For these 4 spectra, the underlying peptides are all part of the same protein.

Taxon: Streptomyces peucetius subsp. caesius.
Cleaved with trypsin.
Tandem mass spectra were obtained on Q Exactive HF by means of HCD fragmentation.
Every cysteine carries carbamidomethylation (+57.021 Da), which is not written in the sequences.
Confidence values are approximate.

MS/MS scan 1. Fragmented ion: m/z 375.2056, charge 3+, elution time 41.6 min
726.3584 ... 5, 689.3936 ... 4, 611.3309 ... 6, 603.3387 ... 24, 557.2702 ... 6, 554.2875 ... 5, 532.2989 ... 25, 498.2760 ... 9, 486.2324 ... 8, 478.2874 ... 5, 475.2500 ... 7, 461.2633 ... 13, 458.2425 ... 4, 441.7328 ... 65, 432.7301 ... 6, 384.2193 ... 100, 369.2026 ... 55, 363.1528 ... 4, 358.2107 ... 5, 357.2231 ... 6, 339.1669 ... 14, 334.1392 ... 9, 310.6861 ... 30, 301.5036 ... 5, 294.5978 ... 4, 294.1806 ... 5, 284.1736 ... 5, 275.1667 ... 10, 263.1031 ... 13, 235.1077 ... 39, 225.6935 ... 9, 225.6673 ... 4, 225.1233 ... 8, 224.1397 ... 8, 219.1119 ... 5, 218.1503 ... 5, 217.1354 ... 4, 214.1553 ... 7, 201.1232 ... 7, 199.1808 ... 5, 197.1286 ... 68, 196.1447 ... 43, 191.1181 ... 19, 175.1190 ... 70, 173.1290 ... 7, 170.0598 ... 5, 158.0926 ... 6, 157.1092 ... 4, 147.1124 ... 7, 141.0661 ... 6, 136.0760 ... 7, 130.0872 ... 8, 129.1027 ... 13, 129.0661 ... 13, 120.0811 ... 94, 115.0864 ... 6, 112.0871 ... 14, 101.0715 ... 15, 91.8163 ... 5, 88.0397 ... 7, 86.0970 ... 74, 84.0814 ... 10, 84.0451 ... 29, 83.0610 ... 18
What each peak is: 384.22 (y6^2), 120.08 (imm. F), 86.10 (imm. L/I), 175.12 (y1), 441.73 (y7^2), 369.20 (precursor-H2O^3), 235.11 (internal DF-CO), 310.69 (y5^2), 84.05 (imm. Q-NH3), 532.30 (y4-NH3), 603.34 (y5-NH3), 191.12 (internal FA-CO), 101.07 (a1), 339.17 (b3-H2O), 112.09 (imm. R-NH3), 263.10 (internal DF), 461.26 (y3-NH3), 275.17 (y4^2), 498.28 (y8^2), 334.14 (internal DFA), 225.12 (b2-NH3), 486.23 (b4-H2O), 224.14 (b2-H2O), 475.25 (b8^2), 88.04 (imm. D), 214.16 (a2), 557.27 (b5-H2O), 158.09 (y1-NH3), 432.73 (y7-H2O^2), 219.11 (internal FA), 478.29 (y3), 157.11 (y1-H2O)
Likeliest peptide: QLDFAAFRR
Conf.: 99%

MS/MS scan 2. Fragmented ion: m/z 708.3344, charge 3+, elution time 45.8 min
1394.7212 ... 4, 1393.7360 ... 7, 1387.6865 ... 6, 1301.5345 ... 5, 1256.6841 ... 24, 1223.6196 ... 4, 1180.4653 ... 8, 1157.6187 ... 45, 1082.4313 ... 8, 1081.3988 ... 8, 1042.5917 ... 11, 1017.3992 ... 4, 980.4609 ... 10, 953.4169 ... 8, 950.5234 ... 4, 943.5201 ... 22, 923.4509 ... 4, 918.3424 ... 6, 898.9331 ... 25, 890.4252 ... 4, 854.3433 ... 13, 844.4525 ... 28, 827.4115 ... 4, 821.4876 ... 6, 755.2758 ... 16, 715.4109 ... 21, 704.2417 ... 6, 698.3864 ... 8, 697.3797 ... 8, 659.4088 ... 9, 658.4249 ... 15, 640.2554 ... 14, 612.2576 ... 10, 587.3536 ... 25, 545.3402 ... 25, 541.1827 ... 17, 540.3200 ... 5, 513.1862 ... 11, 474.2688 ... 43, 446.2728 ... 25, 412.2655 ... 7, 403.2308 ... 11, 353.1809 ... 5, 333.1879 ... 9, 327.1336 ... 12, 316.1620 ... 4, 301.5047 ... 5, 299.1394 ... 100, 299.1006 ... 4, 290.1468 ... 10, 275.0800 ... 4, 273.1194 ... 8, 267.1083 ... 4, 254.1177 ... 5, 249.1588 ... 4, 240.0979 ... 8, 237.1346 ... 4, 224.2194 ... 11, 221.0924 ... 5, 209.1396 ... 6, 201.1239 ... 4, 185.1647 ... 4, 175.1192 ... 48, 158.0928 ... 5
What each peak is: 299.14 (a2), 175.12 (y1), 1157.62 (y10), 474.27 (y4), 844.45 (y7), 898.93 (y16^2), 587.35 (y5), 1256.68 (y11), 943.52 (y8), 715.41 (y6), 327.13 (b2), 403.23 (y3), 1042.59 (y9), 290.15 (y2), 980.46 (y17^2), 1081.40 (b9), 698.39 (y6-NH3), 1180.47 (b10), 697.38 (y12^2), 273.12 (y2-NH3), 1393.74 (y12), 209.14 (internal HV-CO), 158.09 (y1-NH3), 221.09 (internal YG), 267.11 (internal EH), 275.08 (internal GGC), 237.13 (internal HV), 890.43 (y16-NH3^2)
Likeliest peptide: YYGGCEHVDVVEQIAIDR
Conf.: 99%

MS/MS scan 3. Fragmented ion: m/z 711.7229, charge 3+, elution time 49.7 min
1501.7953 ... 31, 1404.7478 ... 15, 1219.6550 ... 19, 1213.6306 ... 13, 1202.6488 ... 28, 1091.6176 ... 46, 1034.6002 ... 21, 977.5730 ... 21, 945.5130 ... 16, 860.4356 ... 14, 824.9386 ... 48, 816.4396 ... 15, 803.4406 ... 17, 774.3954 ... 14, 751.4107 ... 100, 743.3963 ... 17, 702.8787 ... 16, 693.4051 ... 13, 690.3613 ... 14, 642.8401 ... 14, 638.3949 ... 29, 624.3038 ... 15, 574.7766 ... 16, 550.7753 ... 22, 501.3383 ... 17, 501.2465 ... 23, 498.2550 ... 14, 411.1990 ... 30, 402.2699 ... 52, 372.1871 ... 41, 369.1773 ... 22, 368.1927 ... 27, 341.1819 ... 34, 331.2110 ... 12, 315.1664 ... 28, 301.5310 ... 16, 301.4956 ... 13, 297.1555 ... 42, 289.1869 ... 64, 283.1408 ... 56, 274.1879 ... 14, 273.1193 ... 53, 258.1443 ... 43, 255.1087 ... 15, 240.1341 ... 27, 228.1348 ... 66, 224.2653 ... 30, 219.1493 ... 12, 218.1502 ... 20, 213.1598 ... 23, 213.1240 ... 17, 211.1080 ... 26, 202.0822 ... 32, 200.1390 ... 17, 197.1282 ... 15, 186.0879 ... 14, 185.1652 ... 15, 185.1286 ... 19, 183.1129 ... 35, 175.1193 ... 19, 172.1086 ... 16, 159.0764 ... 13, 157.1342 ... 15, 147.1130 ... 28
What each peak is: 751.41 (y15^2), 228.13 (b2), 289.19 (y3), 283.14 (internal PGQ), 273.12 (internal NSA), 402.27 (y4), 824.94 (y16^2), 1091.62 (y11), 258.14 (internal SAV), 297.16 (b3-H2O), 372.19 (internal NSAV), 202.08 (internal NS), 1501.80 (y15), 411.20 (internal PGQQ), 638.39 (y6), 1202.65 (y12-NH3), 147.11 (y1), 315.17 (b3), 240.13 (internal SAV-H2O), 368.19 (b4-H2O), 211.11 (b2-NH3), 213.16 (internal VI), 369.18 (b4-NH3), 977.57 (y9), 1034.60 (y10), 218.15 (y2), 185.13 (internal IA), 1219.66 (y12), 501.34 (y5), 200.14 (a2), 702.88 (y14^2), 816.44 (y16-NH3^2), 157.13 (internal IA-CO), 1404.75 (y14), 255.11 (internal NSA-H2O), 185.17 (internal VI-CO), 186.09 (internal GQ), 159.08 (internal SA)
Likeliest peptide: INSAVFPGQQGGPLEHVIAAK
Conf.: 99%

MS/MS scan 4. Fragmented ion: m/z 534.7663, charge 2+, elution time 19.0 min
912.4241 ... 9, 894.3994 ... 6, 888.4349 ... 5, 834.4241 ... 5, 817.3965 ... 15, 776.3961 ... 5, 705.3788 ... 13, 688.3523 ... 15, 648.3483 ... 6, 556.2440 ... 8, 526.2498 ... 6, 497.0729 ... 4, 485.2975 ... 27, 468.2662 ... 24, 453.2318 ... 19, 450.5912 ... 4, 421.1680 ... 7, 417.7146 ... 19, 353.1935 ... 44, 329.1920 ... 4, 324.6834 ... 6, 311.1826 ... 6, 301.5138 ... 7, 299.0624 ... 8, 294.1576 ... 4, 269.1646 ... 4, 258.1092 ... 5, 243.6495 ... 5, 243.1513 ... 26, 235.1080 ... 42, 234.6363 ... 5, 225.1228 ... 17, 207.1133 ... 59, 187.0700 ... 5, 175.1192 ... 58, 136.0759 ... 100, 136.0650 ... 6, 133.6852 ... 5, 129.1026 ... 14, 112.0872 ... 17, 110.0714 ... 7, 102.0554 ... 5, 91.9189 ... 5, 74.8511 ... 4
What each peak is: 136.08 (imm. Y), 207.11 (a2), 175.12 (y1), 353.19 (y6^2), 235.11 (b2), 485.30 (y4), 243.15 (y4^2), 468.27 (y4-NH3), 453.23 (y8^2), 417.71 (y7^2), 112.09 (imm. R-NH3), 817.40 (y7-NH3), 688.35 (y6-NH3), 705.38 (y6), 421.17 (b4), 526.25 (precursor-NH3^2), 324.68 (y5^2), 311.18 (internal PGR), 894.40 (b8), 187.07 (internal EG), 102.06 (imm. E), 234.64 (y4-NH3^2), 888.43 (y8-NH3), 258.11 (internal AEG), 834.42 (y7)
Likeliest peptide: YAEGYPGRR
Conf.: 99%

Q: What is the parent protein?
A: Serine hydroxymethyltransferase (glyA, A0ABY6IGY8).

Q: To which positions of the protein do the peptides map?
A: YAEGYPGRR (55-63), YYGGCEHVDVVEQIAIDR (64-81), QLDFAAFRR (181-189), INSAVFPGQQGGPLEHVIAAK (250-270).

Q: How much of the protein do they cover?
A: They cover 14% of the protein, 57 of its 419 residues.